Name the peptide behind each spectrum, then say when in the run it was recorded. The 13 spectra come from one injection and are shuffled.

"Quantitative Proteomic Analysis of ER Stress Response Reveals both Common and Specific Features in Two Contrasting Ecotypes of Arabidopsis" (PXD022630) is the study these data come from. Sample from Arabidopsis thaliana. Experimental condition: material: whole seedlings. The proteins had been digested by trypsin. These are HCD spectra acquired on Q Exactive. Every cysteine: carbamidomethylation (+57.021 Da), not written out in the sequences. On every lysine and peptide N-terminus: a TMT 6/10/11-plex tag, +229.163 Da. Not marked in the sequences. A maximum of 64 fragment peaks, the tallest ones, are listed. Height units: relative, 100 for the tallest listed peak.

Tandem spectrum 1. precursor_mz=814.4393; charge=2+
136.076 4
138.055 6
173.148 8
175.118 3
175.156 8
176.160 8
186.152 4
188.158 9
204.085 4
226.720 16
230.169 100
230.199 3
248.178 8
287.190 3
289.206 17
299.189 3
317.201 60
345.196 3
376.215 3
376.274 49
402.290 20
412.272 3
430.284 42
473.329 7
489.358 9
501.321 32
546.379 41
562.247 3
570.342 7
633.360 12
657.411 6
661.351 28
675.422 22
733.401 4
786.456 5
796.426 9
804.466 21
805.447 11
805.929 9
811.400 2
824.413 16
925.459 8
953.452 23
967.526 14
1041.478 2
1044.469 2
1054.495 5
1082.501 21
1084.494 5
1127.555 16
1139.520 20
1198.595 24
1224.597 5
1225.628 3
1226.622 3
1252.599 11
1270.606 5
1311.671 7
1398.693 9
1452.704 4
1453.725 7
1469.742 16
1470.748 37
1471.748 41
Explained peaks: imm. Y at 136.076 | intact tag at 230.169 | a1 at 289.206 | b1 at 317.201 | y1 at 376.274 | a2 at 402.290 | b2-18 at 412.272 | b2 at 430.284 | a3 at 473.329 | y2 at 489.358 | b3 at 501.321 | y3 at 546.379 | a4 at 633.360 | y4-18 at 657.411 | b4 at 661.351 | y4 at 675.422 | y5-18 at 786.456 | a5 at 796.426 | y5 at 804.466 | p-17^2 at 805.929 | b5 at 824.413 | a6 at 925.459 | b6 at 953.452 | y6 at 967.526 | a7 at 1054.495 | b7 at 1082.501 | y7 at 1127.555 | b8 at 1139.520 | y8 at 1198.595 | a9 at 1224.597 | b9 at 1252.599 | y9 at 1311.671
Matches:
1) SIACYEEGLK, 99%
Recorded at 23.7 min

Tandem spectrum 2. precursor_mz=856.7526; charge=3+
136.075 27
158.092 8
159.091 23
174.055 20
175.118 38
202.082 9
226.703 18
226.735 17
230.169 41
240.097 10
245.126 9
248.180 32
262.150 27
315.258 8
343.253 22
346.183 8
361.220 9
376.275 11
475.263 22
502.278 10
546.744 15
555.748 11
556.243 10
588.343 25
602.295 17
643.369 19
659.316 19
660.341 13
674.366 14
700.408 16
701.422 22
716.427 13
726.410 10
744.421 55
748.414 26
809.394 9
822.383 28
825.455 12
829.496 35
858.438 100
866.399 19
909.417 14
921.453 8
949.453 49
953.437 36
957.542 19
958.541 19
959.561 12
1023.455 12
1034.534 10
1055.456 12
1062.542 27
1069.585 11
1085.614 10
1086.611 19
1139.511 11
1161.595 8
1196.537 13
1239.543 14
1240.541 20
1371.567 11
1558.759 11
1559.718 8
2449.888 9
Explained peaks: imm. Y at 136.075 | y1-17 at 158.092 | y1 at 175.118 | intact tag at 230.169 | y2-17 at 245.126 | y2 at 262.150 | y3 at 361.220 | y4 at 475.263 | y5 at 588.343 | b3 at 602.295 | b4 at 659.316 | y6 at 701.422 | b5 at 822.383 | y7 at 829.496 | b6 at 909.417 | y8 at 957.542 | y8 isotope at 958.541 | b7 at 1023.455 | y9 at 1085.614 | b9 at 1239.543 | b9 isotope at 1240.541
Matches:
1) EQDGYSNSEMLQQQILNVSR, 99%
Recorded at 30.7 min

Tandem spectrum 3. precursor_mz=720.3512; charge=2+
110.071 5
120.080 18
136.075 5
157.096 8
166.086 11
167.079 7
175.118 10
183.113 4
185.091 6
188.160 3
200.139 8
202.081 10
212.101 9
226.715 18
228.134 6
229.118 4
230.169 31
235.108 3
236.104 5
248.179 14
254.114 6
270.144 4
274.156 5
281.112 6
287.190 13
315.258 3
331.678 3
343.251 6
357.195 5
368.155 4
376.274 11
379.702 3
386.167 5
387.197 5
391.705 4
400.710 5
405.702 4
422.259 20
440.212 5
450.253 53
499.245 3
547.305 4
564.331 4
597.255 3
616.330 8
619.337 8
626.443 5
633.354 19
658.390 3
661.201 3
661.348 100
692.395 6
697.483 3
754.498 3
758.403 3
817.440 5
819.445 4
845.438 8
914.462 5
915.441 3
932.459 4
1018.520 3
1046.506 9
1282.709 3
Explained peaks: imm. F at 120.080 | imm. Y at 136.075 | internal-PS-28 at 157.096 | y1 at 166.086 | internal-PS-18 at 167.079 | internal-PS at 185.091 | internal-NL-28 at 200.139 | internal-SN at 202.081 | internal-PN at 212.101 | internal-NL at 228.134 | internal-LD at 229.118 | intact tag at 230.169 | y2 at 281.112 | b1 at 287.190 | internal-NPSS at 386.167 | a2 at 422.259 | b2 at 450.253 | internal-PSSNL at 499.245 | b3 at 547.305 | internal-PNPSSN at 597.255 | a4 at 633.354 | b4 at 661.348 | b5 at 758.403 | a6 at 817.440 | b6 at 845.438 | b7-18 at 914.462 | b7-17 at 915.441 | b7 at 932.459 | a8 at 1018.520 | b8 at 1046.506
Matches:
1) GYPNPSSNLDF, 99%
Recorded at 31.1 min

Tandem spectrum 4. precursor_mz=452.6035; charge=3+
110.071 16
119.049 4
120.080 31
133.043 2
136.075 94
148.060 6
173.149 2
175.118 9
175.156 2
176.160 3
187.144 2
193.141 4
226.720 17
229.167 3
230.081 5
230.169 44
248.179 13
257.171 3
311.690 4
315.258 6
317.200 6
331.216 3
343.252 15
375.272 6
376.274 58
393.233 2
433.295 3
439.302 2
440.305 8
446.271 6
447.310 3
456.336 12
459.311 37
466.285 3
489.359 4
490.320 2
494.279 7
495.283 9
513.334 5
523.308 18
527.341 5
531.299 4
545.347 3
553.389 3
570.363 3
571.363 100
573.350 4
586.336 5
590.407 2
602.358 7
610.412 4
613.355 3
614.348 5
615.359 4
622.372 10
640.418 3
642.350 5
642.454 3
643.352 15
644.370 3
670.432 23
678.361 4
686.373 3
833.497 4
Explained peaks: imm. Y at 136.075 | intact tag at 230.169 | a1 at 315.258 | b1 at 343.252 | y1 at 376.274 | b2 at 456.336 | y2-64 at 459.311 | y2 at 523.308 | b3 at 571.363 | y3-64 at 622.372 | b4 at 670.432 | y3 at 686.373 | b5 at 833.497
Matches:
1) LIDVYM[+15.9949]K, 99%
Recorded at 28.7 min

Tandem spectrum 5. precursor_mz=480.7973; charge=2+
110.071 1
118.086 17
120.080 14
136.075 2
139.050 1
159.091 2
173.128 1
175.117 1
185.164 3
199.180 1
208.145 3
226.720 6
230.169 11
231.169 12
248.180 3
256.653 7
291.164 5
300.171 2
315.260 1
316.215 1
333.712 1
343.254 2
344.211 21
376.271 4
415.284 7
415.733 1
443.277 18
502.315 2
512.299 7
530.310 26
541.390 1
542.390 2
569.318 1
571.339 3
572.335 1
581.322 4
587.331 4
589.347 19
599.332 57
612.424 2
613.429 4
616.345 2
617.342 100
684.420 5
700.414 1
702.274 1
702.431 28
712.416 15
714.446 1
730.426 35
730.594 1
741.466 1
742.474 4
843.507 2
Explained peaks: y1 at 118.086 | intact tag at 230.169 | y2 at 231.169 | a1 at 316.215 | b1 at 344.211 | a2 at 415.284 | b2 at 443.277 | a3 at 502.315 | b3-18 at 512.299 | b3 at 530.310 | a4 at 589.347 | b4-18 at 599.332 | b4 at 617.342 | a5 at 702.431 | b5-18 at 712.416 | b5 at 730.426 | b6 at 843.507
Matches:
1) NVSSLLV, 99%
Recorded at 34.3 min

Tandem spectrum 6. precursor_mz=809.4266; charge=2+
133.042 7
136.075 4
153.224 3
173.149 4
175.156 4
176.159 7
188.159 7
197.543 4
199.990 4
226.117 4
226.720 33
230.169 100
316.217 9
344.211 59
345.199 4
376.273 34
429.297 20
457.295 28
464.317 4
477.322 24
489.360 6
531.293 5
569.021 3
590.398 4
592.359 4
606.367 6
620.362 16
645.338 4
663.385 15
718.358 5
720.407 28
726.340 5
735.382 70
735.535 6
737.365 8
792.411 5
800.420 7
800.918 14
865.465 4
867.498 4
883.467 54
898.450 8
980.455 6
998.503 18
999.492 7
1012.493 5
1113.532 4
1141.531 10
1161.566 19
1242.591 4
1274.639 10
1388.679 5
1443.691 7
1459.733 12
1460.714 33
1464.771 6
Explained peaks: imm. Y at 136.075 | intact tag at 230.169 | a1 at 316.217 | b1 at 344.211 | y1 at 376.273 | a2 at 429.297 | b2 at 457.295 | y2 at 477.322 | a3 at 592.359 | y3 at 606.367 | b3 at 620.362 | y4 at 663.385 | b4-17 at 718.358 | y5 at 720.407 | b4 at 735.382 | p-18^2 at 800.420 | p-17^2 at 800.918 | y6-18 at 865.465 | y6 at 883.467 | b5 at 898.450 | y7 at 998.503 | y7 isotope at 999.492 | b7 at 1012.493 | a8 at 1113.532 | b8 at 1141.531 | y8 at 1161.566 | b9 at 1242.591 | y9 at 1274.639
Matches:
1) NLYDYGGETK, 99%
Recorded at 17.9 min

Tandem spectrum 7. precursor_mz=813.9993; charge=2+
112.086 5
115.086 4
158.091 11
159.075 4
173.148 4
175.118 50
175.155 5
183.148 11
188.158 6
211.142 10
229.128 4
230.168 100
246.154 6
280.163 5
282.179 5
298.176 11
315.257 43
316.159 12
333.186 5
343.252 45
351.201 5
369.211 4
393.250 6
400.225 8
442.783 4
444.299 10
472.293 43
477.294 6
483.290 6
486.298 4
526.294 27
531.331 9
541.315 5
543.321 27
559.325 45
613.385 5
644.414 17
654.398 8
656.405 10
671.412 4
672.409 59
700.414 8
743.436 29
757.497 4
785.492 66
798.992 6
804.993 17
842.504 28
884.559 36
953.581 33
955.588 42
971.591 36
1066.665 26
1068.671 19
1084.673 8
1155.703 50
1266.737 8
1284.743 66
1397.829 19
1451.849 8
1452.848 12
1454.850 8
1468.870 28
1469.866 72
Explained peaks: imm. R-17 at 112.086 | y1-17 at 158.091 | internal-SA at 159.075 | y1 at 175.118 | internal-LP-28 at 183.148 | internal-LP at 211.142 | y2-17 at 229.128 | intact tag at 230.168 | y2 at 246.154 | internal-SLP-18 at 280.163 | internal-SLP at 298.176 | a1 at 315.257 | y3-17 at 316.159 | y3 at 333.186 | b1 at 343.252 | internal-PLSA at 369.211 | a2 at 444.299 | b2 at 472.293 | y5-17 at 526.294 | a3 at 531.331 | b3-18 at 541.315 | y5 at 543.321 | b3 at 559.325 | a4 at 644.414 | b4-18 at 654.398 | y6 at 656.405 | b4 at 672.409 | y7 at 743.436 | a5 at 757.497 | b5 at 785.492 | p-18^2 at 804.993 | y8 at 842.504 | b6 at 884.559 | b7-18 at 953.581 | y9 at 955.588 | b7 at 971.591 | b8-18 at 1066.665 | y10 at 1068.671 | b8 at 1084.673 | y11 at 1155.703 | y12-18 at 1266.737 | y12 at 1284.743
Matches:
1) IESILVSLPLSAR, 99%
Recorded at 50.0 min

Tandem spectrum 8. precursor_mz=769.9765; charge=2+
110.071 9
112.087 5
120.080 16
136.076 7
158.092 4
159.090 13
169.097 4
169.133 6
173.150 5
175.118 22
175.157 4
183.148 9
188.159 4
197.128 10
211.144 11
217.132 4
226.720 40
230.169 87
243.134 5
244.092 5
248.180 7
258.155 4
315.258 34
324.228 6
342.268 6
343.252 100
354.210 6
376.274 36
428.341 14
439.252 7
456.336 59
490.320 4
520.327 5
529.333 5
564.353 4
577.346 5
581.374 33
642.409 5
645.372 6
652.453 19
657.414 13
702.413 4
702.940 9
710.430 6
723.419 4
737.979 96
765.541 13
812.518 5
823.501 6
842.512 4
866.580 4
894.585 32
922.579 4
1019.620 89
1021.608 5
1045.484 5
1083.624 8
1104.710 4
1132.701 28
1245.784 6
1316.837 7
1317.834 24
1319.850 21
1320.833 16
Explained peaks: imm. R-17 at 112.087 | y1-17 at 158.092 | y1 at 175.118 | intact tag at 230.169 | y2-64 at 258.155 | a1 at 315.258 | internal-PIL at 324.228 | b1 at 343.252 | a2 at 428.341 | internal-PVLE at 439.252 | b2 at 456.336 | y5-64 at 581.374 | y5 at 645.372 | b4 at 652.453 | p-64^2 at 737.979 | b5 at 765.541 | y7-64 at 823.501 | a6 at 866.580 | b6 at 894.585 | y8-64 at 922.579 | y9-64 at 1019.620 | y9 at 1083.624 | b8 at 1104.710 | y10-64 at 1132.701
Matches:
1) LLPVLEPILM[+15.9949]R, 99%
Recorded at 50.9 min

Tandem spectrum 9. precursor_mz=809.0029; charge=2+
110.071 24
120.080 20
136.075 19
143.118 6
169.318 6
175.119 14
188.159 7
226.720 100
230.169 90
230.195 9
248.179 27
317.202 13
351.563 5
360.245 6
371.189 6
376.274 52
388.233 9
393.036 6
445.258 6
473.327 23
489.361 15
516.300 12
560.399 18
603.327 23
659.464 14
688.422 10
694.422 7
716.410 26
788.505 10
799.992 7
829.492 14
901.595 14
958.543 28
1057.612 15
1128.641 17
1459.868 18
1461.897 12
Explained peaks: intact tag at 230.169 | b1 at 317.202 | a2 at 360.245 | y1 at 376.274 | b2 at 388.233 | b3 at 445.258 | y2 at 489.361 | b4 at 516.300 | y3 at 560.399 | b5 at 603.327 | y4 at 659.464 | a6 at 688.422 | b6 at 716.410 | y5 at 788.505 | p-18^2 at 799.992 | b7 at 829.492 | y6 at 901.595 | b8 at 958.543 | b9 at 1057.612 | b10 at 1128.641
Matches:
1) SAGASILEVALK, 99%
Recorded at 38.8 min

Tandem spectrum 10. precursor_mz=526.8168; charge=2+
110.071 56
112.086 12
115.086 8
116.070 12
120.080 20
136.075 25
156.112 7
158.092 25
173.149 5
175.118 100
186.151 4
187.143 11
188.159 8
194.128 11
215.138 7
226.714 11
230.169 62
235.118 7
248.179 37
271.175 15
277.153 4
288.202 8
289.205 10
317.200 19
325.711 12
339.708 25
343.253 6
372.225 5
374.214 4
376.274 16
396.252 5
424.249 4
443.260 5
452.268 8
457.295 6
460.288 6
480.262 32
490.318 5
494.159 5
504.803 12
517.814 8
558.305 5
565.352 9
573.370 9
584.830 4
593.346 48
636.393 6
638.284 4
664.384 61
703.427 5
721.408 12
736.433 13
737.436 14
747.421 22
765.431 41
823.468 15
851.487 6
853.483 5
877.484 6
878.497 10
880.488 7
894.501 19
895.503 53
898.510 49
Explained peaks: imm. R-17 at 112.086 | imm. Y at 136.075 | y1-17 at 158.092 | y1 at 175.118 | internal-TL-28 at 187.143 | internal-TL at 215.138 | intact tag at 230.169 | y2-17 at 271.175 | internal-YL at 277.153 | y2 at 288.202 | a1 at 289.205 | b1 at 317.200 | y3-17 at 372.225 | y4-17 at 443.260 | a2 at 452.268 | y4 at 460.288 | b2 at 480.262 | p-18^2 at 517.814 | a3 at 565.352 | y5 at 573.370 | b3 at 593.346 | a4 at 636.393 | b4 at 664.384 | y6 at 736.433 | a5 at 737.436 | b5-18 at 747.421 | b5 at 765.431
Matches:
1) SYLATLR, 99%
Recorded at 19.0 min

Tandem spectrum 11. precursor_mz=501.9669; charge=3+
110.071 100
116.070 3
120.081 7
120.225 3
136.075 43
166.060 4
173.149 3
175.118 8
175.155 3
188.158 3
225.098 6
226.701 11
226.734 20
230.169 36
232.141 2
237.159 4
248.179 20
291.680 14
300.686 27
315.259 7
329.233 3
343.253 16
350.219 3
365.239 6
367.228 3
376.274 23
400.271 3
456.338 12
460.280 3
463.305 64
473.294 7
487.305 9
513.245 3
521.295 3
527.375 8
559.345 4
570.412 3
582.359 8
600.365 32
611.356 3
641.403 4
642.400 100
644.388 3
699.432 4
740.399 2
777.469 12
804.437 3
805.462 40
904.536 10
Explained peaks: imm. H at 110.071 | imm. Y at 136.075 | internal-HS at 225.098 | intact tag at 230.169 | y3-18^2 at 291.680 | y3^2 at 300.686 | a1 at 315.259 | b1 at 343.253 | y4^2 at 350.219 | y1 at 376.274 | b2 at 456.338 | y2 at 463.305 | b7^2 at 521.295 | b3 at 527.375 | y3-18 at 582.359 | y3 at 600.365 | b4 at 642.400 | y4 at 699.432 | a5 at 777.469 | b5 at 805.462 | b6 at 904.536
Matches:
1) LLADYVHSK, 99%
Recorded at 23.9 min

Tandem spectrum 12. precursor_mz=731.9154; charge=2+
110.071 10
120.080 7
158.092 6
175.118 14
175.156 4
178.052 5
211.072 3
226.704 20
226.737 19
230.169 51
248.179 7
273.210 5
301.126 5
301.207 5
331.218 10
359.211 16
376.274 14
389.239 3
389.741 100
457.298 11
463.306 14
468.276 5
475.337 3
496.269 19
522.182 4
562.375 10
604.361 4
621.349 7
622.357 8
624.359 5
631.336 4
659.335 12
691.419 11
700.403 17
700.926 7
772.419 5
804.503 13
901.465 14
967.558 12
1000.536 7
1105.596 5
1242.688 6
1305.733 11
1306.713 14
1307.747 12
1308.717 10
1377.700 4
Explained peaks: imm. H at 110.071 | intact tag at 230.169 | a1 at 331.218 | b1 at 359.211 | y1 at 376.274 | y2 at 463.306 | a2 at 468.276 | b2 at 496.269 | y3 at 562.375 | a3 at 631.336 | b3 at 659.335 | y4 at 691.419 | b4 at 772.419 | y5 at 804.503 | b5 at 901.465 | y6 at 967.558 | b6 at 1000.536
Matches:
1) EHYLEVSK, 99%
Recorded at 13.4 min

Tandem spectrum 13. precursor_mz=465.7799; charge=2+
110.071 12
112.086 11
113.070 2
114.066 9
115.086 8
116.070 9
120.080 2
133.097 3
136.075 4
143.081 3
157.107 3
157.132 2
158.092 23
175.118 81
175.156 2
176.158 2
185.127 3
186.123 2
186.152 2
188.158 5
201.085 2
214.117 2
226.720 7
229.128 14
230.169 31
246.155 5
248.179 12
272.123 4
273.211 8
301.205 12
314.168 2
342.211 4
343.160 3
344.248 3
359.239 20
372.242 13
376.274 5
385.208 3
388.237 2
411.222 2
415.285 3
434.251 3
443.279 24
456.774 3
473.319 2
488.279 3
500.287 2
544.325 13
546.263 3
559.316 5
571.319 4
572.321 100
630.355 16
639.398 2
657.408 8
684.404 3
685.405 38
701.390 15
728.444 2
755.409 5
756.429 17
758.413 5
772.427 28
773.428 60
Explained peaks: imm. R-17 at 112.086 | internal-AA-28 at 115.086 | internal-AA at 143.081 | y1-18 at 157.107 | internal-LA-28 at 157.132 | y1-17 at 158.092 | y1 at 175.118 | internal-LA at 185.127 | internal-AE at 201.085 | y2-17 at 229.128 | intact tag at 230.169 | y2 at 246.155 | internal-AAE at 272.123 | a1 at 273.211 | b1 at 301.205 | internal-AEL at 314.168 | y3-17 at 342.211 | a2 at 344.248 | y3 at 359.239 | b2 at 372.242 | internal-AAEL at 385.208 | a3 at 415.285 | b3 at 443.279 | p-18^2 at 456.774 | y4 at 488.279 | a4 at 544.325 | y5 at 559.316 | b4 at 572.321 | y6 at 630.355 | a5 at 657.408 | b5 at 685.405
Matches:
1) AAAELAR, 99%
Recorded at 8.4 min